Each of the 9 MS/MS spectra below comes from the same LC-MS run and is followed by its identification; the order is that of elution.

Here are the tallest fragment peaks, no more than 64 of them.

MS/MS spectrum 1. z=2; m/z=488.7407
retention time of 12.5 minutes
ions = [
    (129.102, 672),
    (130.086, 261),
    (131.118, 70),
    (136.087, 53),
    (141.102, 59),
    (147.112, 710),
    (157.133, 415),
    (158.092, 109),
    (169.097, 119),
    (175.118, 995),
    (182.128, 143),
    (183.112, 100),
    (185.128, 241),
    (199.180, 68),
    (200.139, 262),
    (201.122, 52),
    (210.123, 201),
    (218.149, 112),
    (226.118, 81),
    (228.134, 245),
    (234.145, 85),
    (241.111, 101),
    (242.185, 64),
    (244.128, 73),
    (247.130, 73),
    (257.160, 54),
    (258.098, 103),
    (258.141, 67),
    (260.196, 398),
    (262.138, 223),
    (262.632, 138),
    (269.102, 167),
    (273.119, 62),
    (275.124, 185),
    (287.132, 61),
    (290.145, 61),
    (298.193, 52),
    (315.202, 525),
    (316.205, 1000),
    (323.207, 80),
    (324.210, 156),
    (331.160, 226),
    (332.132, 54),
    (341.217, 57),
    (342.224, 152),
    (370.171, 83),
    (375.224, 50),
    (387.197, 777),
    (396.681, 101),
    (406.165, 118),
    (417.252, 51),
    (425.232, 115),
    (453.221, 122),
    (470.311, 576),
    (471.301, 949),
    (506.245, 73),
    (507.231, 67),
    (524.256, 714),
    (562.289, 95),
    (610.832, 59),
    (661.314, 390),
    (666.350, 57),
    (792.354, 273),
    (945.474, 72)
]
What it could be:
1) ALMHHPDR	99%
Assigned peaks: 175.118 -> y(1)+, 387.197 -> y(3)+, 524.256 -> y(4)+, 157.133 -> a(2)+, 661.314 -> y(5)+, 792.354 -> y(6)+, 185.128 -> b(2)+, 331.160 -> y(5)++, 262.632 -> y(4)++, 406.165 -> internal MHH, 158.092 -> y(1)-NH3+, 396.681 -> y(6)++, 370.171 -> y(3)-NH3+, 506.245 -> y(4)-H2O+, 507.231 -> y(4)-NH3+, 273.119 -> y(2)-NH3+, 290.145 -> y(2)+

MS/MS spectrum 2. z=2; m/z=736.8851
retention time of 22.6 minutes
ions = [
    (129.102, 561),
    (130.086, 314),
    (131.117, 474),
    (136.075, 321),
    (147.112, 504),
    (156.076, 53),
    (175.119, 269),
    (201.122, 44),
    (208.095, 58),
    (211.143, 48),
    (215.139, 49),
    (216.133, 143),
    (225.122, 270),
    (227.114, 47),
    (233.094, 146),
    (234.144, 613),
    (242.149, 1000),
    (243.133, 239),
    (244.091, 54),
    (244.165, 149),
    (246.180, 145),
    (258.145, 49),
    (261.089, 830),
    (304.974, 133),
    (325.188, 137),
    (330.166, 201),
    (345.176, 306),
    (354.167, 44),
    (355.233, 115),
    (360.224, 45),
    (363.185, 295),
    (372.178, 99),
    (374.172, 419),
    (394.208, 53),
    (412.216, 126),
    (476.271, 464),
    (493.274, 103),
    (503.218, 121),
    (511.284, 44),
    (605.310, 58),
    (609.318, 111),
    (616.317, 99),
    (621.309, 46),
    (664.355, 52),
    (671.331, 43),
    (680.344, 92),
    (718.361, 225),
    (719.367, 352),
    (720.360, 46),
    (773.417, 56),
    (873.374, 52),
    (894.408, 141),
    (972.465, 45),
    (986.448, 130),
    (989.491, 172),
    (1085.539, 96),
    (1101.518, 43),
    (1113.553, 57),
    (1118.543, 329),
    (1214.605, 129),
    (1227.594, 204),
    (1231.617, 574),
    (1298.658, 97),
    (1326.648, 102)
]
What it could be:
1) LQLESEREQNVK	99%
Assigned peaks: 242.149 -> b(2)+, 1231.617 -> y(10)+, 129.102 -> y(1)-H2O+, 147.112 -> y(1)+, 1118.543 -> y(9)+, 130.086 -> y(1)-NH3+, 225.122 -> b(2)-NH3+, 1227.594 -> b(10)+, 330.166 -> internal LES, 989.491 -> y(8)+, 246.180 -> y(2)+, 1214.605 -> y(10)-NH3+, 355.233 -> b(3)+, 1326.648 -> b(11)+, 616.317 -> y(10)++, 1298.658 -> a(11)+, 680.344 -> y(11)++, 1113.553 -> b(9)+, 773.417 -> y(6)+, 360.224 -> y(3)+, 972.465 -> y(8)-NH3+, 671.331 -> y(11)-H2O++, 1101.518 -> y(9)-NH3+

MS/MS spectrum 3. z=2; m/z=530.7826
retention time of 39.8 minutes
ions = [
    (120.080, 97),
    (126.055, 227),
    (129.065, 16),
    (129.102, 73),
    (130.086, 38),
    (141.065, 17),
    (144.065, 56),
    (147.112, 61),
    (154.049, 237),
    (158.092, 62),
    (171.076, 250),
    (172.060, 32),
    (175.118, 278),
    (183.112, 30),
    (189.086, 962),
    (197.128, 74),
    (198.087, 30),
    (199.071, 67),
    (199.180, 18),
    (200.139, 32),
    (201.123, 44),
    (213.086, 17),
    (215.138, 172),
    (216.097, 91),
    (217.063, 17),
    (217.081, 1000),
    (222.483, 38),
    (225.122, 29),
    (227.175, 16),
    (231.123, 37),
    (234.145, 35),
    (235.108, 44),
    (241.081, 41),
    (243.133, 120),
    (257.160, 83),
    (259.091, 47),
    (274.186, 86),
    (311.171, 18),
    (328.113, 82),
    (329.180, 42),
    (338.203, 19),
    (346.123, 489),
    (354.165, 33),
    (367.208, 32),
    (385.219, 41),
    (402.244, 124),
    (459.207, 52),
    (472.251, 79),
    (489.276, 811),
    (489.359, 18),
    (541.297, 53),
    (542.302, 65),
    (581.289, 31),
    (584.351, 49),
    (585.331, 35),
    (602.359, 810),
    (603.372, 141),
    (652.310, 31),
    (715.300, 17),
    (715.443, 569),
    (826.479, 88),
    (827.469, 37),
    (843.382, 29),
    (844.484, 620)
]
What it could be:
1) SEELLSQVR	99%
Assigned peaks: 217.081 -> b(2)+, 189.086 -> a(2)+, 489.276 -> y(4)+, 602.359 -> y(5)+, 844.484 -> y(7)+, 715.443 -> y(6)+, 346.123 -> b(3)+, 175.118 -> y(1)+, 215.138 -> internal EL-CO, 402.244 -> y(3)+, 243.133 -> internal EL, 216.097 -> internal SQ, 826.479 -> y(7)-H2O+, 274.186 -> y(2)+, 257.160 -> y(2)-NH3+, 328.113 -> b(3)-H2O+, 472.251 -> y(4)-NH3+, 199.071 -> b(2)-H2O+, 158.092 -> y(1)-NH3+, 459.207 -> b(4)+, 584.351 -> y(5)-H2O+, 259.091 -> internal EE, 201.123 -> internal LS, 329.180 -> internal LSQ, 241.081 -> internal EE-H2O, 385.219 -> y(3)-NH3+, 585.331 -> y(5)-NH3+, 183.112 -> internal LS-H2O, 198.087 -> internal SQ-H2O, 225.122 -> internal EL-H2O, 311.171 -> internal LSQ-H2O, 199.180 -> internal LL-CO, 227.175 -> internal LL

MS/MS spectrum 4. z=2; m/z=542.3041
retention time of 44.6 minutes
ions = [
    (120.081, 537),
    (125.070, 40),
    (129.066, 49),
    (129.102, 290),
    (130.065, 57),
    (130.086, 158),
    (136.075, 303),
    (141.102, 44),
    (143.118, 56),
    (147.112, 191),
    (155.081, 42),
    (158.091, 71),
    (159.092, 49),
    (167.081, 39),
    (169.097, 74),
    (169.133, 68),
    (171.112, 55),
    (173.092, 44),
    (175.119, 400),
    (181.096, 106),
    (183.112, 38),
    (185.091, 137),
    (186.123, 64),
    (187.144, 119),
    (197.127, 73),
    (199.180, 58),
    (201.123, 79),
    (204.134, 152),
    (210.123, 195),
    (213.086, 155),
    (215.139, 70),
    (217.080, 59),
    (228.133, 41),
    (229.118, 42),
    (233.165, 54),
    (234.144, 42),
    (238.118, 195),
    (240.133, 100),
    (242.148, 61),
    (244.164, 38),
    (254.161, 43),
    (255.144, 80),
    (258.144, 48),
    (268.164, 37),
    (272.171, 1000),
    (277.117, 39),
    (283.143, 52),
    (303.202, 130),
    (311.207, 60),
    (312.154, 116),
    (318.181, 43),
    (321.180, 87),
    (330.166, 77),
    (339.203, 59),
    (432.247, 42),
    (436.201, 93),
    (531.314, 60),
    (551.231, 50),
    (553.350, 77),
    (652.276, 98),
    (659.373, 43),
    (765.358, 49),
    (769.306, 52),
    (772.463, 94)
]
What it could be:
1) DPVLQVEVGK	99%
Assigned peaks: 129.102 -> y(1)-H2O+, 147.112 -> y(1)+, 130.086 -> y(1)-NH3+, 213.086 -> b(2)+, 204.134 -> y(2)+, 185.091 -> a(2)+, 303.202 -> y(3)+, 312.154 -> b(3)+, 772.463 -> y(7)+, 321.180 -> y(6)-H2O++, 186.123 -> y(2)-H2O+, 531.314 -> y(5)+, 659.373 -> y(6)+, 432.247 -> y(4)+

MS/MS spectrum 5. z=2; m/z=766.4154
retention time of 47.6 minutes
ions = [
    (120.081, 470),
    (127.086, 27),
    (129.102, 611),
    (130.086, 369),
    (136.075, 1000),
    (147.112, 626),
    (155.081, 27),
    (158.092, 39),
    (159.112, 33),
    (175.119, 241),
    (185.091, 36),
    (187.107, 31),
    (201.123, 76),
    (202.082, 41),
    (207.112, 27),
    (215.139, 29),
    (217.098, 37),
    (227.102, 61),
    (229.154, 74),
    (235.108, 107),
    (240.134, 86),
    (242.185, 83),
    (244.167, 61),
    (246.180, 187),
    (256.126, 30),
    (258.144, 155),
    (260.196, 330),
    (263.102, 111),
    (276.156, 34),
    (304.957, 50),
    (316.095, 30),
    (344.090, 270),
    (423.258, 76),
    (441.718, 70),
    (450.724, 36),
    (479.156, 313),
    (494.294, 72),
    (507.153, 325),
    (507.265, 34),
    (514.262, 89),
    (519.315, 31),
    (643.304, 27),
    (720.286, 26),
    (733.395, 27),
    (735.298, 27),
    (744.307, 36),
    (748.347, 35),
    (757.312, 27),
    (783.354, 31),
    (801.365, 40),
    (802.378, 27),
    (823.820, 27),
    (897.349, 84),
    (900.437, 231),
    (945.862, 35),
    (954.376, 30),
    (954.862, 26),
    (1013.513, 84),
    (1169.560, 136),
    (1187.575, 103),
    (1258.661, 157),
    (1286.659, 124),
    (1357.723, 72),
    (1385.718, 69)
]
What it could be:
1) IREDEGTVLSSVVK	99%
Assigned peaks: 147.112 -> y(1)+, 129.102 -> y(1)-H2O+, 130.086 -> y(1)-NH3+, 900.437 -> b(8)+, 246.180 -> y(2)+, 1258.661 -> a(12)+, 258.144 -> internal GTV, 1169.560 -> b(11)-H2O+, 1286.659 -> b(12)+, 1187.575 -> b(11)+, 514.262 -> b(4)+, 240.134 -> internal GTV-H2O, 1013.513 -> b(9)+, 229.154 -> y(2)-NH3+, 1357.723 -> a(13)+, 441.718 -> b(8)-H2O++, 1385.718 -> b(13)+, 801.365 -> b(7)+, 450.724 -> b(8)++, 507.265 -> b(9)++, 519.315 -> y(5)+, 783.354 -> b(7)-H2O+, 643.304 -> b(5)+

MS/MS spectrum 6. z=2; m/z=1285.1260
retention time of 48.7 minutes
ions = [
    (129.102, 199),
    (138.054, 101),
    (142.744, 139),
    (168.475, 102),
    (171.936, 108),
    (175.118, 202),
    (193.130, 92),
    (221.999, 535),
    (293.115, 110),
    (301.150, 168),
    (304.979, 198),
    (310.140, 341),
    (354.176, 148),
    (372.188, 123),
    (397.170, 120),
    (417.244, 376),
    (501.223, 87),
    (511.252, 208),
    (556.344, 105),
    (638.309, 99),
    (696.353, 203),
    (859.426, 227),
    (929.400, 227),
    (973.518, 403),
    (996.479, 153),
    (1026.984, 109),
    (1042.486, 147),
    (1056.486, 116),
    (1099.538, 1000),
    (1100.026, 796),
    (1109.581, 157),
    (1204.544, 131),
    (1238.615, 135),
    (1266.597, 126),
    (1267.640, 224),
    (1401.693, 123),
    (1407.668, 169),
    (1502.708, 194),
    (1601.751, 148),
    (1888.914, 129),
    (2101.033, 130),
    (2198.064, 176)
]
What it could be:
1) ATAGAPPDSSLVTYELHSRPEQDK	90%
Assigned peaks: 1099.538 -> y(19)++, 310.140 -> internal PPD, 859.426 -> y(7)+, 129.102 -> y(1)-H2O+, 1502.708 -> y(12)+, 2198.064 -> y(19)+, 301.150 -> b(4)+, 1109.581 -> y(9)+, 996.479 -> y(8)+, 354.176 -> b(5)-H2O+, 1042.486 -> y(18)-NH3++, 1238.615 -> y(10)+, 2101.033 -> y(18)+, 1888.914 -> y(16)+, 372.188 -> b(5)+, 1401.693 -> y(11)+, 397.170 -> internal PPDS, 501.223 -> y(4)-H2O+

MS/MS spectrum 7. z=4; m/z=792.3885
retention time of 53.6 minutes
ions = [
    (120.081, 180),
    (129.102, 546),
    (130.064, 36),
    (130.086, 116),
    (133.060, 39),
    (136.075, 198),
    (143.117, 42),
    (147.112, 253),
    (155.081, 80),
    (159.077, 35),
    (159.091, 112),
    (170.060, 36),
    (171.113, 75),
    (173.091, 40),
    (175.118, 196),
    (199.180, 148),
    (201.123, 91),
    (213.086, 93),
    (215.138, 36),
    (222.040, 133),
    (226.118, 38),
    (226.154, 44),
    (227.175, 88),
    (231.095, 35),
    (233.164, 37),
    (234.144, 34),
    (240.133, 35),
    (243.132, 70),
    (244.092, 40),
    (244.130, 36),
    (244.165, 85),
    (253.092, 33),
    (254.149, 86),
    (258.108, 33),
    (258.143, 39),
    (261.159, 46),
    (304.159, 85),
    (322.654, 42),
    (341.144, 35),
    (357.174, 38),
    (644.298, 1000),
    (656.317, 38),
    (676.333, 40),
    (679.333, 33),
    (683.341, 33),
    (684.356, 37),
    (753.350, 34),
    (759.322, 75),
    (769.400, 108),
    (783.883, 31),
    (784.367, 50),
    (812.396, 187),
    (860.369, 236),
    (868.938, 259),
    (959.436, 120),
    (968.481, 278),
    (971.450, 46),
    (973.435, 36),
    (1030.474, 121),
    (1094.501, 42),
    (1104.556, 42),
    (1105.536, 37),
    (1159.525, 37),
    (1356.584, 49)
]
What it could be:
1) KSPQGQNEVPKETEAILGTEAVTDPGGEER	90%
Assigned peaks: 644.298 -> y(6)+, 968.481 -> b(9)+, 868.938 -> b(16)++, 860.369 -> y(8)+, 175.118 -> y(1)+, 812.396 -> b(15)++, 199.180 -> internal IL-CO, 1030.474 -> y(10)+, 959.436 -> y(9)+, 213.086 -> internal DP, 201.123 -> internal VT, 227.175 -> internal IL, 304.159 -> y(2)+, 155.081 -> internal PG, 171.113 -> internal LG, 759.322 -> y(7)+, 226.154 -> internal PK, 143.117 -> internal LG-CO, 1104.556 -> b(21)++, 322.654 -> y(6)++, 244.092 -> internal NE, 258.143 -> internal KE, 656.317 -> internal PKETEA, 226.118 -> internal PQ, 1159.525 -> y(11)+, 159.077 -> internal GT, 341.144 -> internal PGGE, 231.095 -> internal ET, 240.133 -> internal KE-H2O

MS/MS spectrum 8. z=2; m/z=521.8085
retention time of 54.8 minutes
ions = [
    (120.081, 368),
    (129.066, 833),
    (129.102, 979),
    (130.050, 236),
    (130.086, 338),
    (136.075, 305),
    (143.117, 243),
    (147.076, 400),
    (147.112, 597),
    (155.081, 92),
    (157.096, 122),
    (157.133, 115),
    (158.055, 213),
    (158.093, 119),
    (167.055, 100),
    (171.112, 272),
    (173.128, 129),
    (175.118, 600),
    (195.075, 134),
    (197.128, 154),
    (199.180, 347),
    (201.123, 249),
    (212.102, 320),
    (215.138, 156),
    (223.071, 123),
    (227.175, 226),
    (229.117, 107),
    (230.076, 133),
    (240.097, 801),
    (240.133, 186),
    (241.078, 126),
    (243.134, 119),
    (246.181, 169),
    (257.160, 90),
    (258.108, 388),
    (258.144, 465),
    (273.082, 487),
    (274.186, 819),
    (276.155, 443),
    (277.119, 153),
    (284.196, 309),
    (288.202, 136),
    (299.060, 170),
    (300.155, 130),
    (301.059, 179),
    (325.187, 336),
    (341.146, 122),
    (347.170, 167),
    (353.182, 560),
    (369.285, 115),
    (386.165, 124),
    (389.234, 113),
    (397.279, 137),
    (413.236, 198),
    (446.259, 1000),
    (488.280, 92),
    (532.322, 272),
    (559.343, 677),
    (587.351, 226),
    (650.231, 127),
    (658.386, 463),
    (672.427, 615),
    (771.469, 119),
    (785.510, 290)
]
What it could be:
1) EQILIGLEK	99%
Assigned peaks: 446.259 -> y(4)+, 129.102 -> y(1)-H2O+, 240.097 -> b(2)-H2O+, 559.343 -> y(5)+, 672.427 -> y(6)+, 147.112 -> y(1)+, 353.182 -> b(3)-H2O+, 258.144 -> y(2)-H2O+, 276.155 -> y(2)+, 258.108 -> b(2)+, 130.086 -> y(1)-NH3+, 284.196 -> internal LIG, 785.510 -> y(7)+, 413.236 -> internal IGLE, 397.279 -> internal ILIG, 300.155 -> internal GLE, 241.078 -> b(2)-NH3+, 389.234 -> y(3)+

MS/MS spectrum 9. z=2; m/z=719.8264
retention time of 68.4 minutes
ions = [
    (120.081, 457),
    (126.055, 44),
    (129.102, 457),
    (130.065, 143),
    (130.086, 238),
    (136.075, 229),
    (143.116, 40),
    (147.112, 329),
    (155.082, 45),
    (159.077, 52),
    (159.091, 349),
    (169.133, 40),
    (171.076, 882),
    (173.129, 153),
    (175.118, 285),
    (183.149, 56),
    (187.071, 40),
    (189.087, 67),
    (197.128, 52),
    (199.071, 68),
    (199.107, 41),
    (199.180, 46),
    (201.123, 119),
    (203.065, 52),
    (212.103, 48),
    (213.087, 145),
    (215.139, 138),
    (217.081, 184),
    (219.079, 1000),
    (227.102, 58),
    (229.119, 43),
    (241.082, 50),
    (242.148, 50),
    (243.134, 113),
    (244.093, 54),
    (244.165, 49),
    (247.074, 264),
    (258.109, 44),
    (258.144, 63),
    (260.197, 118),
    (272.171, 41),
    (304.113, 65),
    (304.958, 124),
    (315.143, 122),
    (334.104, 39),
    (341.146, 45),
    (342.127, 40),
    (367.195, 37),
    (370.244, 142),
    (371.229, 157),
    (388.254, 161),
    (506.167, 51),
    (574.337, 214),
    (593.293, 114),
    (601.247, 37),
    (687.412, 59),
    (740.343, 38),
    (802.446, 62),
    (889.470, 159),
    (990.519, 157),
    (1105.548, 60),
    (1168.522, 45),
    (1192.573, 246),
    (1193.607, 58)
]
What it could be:
1) DMSDTSDLWQIK	99%
Assigned peaks: 219.079 -> a(2)+, 171.076 -> internal TS-H2O, 129.102 -> y(1)-H2O+, 159.091 -> W immonium, 147.112 -> y(1)+, 247.074 -> b(2)+, 1192.573 -> y(10)+, 130.086 -> y(1)-NH3+, 574.337 -> y(4)+, 217.081 -> internal DT, 388.254 -> y(3)+, 889.470 -> y(7)+, 990.519 -> y(8)+, 371.229 -> y(3)-NH3+, 370.244 -> y(3)-H2O+, 315.143 -> internal WQ, 201.123 -> internal DL-CO, 260.197 -> y(2)+, 199.071 -> internal DT-H2O, 189.087 -> internal TS, 304.113 -> internal SDT, 802.446 -> y(6)+, 1105.548 -> y(9)+, 687.412 -> y(5)+, 203.065 -> internal SD, 242.148 -> internal QI, 229.119 -> internal DL, 334.104 -> b(3)+

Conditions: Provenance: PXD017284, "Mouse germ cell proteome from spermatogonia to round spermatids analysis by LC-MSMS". Sample origin: Mus musculus. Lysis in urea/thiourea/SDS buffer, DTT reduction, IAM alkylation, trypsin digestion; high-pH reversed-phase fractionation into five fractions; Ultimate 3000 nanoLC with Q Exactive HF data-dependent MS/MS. Conditions of this sample: material: male germ cells; fraction: fraction 1. Digestion protease: trypsin. Acquired on Q Exactive HF with HCD.